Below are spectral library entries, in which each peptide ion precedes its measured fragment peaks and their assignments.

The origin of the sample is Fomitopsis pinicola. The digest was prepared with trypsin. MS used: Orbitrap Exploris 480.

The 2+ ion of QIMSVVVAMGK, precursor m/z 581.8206
-----
productMz=120.081 I=18.6
productMz=129.066 I=10.9
productMz=129.102 I=45.6 ann=y1-H2O
productMz=130.087 I=10.3 ann=y1-NH3
productMz=136.076 I=70.3
productMz=147.113 I=18.8 ann=y1
productMz=173.128 I=12.8
productMz=175.119 I=22.4
productMz=187.109 I=11.0 ann=y2-NH3
productMz=196.145 I=28.5
productMz=197.129 I=36.7
productMz=201.124 I=14.2
productMz=204.135 I=29.5 ann=y2
productMz=214.154 I=44.6 ann=a2
productMz=224.140 I=19.6 ann=b2-H2O
productMz=226.535 I=100.0
productMz=226.567 I=74.7
productMz=246.157 I=10.0
productMz=266.630 I=8.3
productMz=295.867 I=8.0
productMz=298.140 I=8.8
productMz=304.902 I=7.5
productMz=326.235 I=9.0
productMz=335.175 I=12.4 ann=y3
productMz=345.693 I=10.3
productMz=359.241 I=23.9
productMz=406.211 I=30.5 ann=y4
productMz=476.996 I=11.0
productMz=505.283 I=16.9 ann=y5
productMz=506.769 I=8.6
productMz=559.357 I=29.4
productMz=573.310 I=12.3 ann=prec-NH3^2+
productMz=604.353 I=26.3 ann=y6
productMz=640.347 I=11.4 ann=b6-H2O
productMz=660.382 I=12.6
productMz=689.392 I=13.0
productMz=739.408 I=10.9 ann=b7-H2O
productMz=759.454 I=13.9
productMz=790.450 I=22.3 ann=y8
productMz=892.431 I=14.6
productMz=921.496 I=33.2 ann=y9
-----
Confidence in the match: 99%